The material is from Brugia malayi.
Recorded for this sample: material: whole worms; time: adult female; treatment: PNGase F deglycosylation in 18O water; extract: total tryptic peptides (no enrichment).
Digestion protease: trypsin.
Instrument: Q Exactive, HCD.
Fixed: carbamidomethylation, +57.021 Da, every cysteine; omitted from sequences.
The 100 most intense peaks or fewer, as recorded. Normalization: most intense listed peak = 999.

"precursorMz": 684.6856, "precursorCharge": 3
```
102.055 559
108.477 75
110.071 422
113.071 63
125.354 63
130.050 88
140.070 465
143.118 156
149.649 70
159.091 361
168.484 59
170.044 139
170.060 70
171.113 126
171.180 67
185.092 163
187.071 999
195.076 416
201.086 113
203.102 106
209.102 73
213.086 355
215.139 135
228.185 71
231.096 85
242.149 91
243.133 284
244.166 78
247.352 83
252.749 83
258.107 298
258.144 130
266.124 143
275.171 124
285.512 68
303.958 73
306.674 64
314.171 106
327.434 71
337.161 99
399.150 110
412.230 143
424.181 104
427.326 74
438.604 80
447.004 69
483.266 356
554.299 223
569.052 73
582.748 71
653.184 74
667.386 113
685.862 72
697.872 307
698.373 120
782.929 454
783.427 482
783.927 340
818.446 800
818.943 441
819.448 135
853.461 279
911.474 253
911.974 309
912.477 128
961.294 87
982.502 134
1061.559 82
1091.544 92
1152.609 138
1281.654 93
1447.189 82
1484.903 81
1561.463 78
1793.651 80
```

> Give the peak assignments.
a1	102.055
immonium H	110.071
int(GL-28)	143.118
immonium W	159.091
int(GL)	171.113
int(GE)	187.071
int(EA)	201.086
a2	203.102
int(AH)	209.102
b2-18	213.086
int(IE-28)	215.139
b2	231.096
int(AGL)	242.149
int(IE)	243.133
int(GEA)	258.107
y2-17	258.144
int(HQ)	266.124
y2	275.171
int(IEA)	314.171
int(AHQ)	337.161
b4-18	399.150
y3	412.230
y4	483.266
y5	554.299
y6	667.386
y12^2+	697.872
y12^2+ 13C	698.373
y14^2+	782.929
y14^2+ 13C	783.427
y14^2+ 13C2	783.927
y15^2+	818.446
y15^2+ 13C	818.943
y15^2+ 13C2	819.448
y7	853.461
y17^2+	911.474
y17^2+ 13C	911.974
y17^2+ 13C2	912.477
y8	982.502
y10	1152.609
y11	1281.654

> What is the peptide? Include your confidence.
ETGEAGLIEAVEWIAAHQK
How sure: 0.99

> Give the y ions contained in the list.
y2, y3, y4, y5, y6, y7, y8, y10, y11, y12, y14, y15 and y17.

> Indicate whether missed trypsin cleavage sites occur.
No missed cleavages.